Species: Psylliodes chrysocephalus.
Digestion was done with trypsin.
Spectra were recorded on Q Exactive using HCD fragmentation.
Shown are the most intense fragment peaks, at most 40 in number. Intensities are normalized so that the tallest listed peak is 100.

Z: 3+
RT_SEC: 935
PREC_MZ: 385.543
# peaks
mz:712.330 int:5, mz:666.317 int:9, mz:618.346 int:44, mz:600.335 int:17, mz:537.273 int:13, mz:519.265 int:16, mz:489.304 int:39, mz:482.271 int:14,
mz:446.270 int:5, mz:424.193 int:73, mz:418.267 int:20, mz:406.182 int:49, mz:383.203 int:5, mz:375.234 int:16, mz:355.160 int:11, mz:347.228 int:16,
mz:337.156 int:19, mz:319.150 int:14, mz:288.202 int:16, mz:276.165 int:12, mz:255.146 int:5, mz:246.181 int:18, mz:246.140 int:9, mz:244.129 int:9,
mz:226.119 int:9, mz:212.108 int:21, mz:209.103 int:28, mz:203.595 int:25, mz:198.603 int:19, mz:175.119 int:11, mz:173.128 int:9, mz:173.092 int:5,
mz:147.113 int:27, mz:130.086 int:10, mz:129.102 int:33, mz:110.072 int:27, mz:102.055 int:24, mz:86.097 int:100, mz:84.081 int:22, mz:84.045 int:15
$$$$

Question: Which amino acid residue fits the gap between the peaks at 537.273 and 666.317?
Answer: The difference is 129.044, which corresponds to glutamate (E), residue mass 129.043.

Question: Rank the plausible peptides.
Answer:
1. HAQSLEAATVK | 99%

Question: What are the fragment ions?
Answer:
86.097,imm. L/I
424.193,b4
406.182,b4-H2O
618.346,y6
489.304,y5
129.102,y1-H2O
209.103,b2
110.072,imm. H
147.113,y1
203.595,b4-H2O++
102.055,imm. E
84.081,imm. K-NH3
418.267,y4
337.156,b3
246.181,y2
600.335,y6-H2O
519.265,b5-H2O
347.228,y3
84.045,imm. E-H2O
319.150,b3-H2O
537.273,b5
130.086,y1-NH3
244.129,int(AAT)
226.119,int(AAT-H2O)
666.317,b6
173.092,int(AT)
Looks chimeric with: RPEVDDAVTR/3 at m/z 386.53, with y1 175.119, y2 276.165, y3 375.234, b3 383.203, y4 446.270, b4 482.271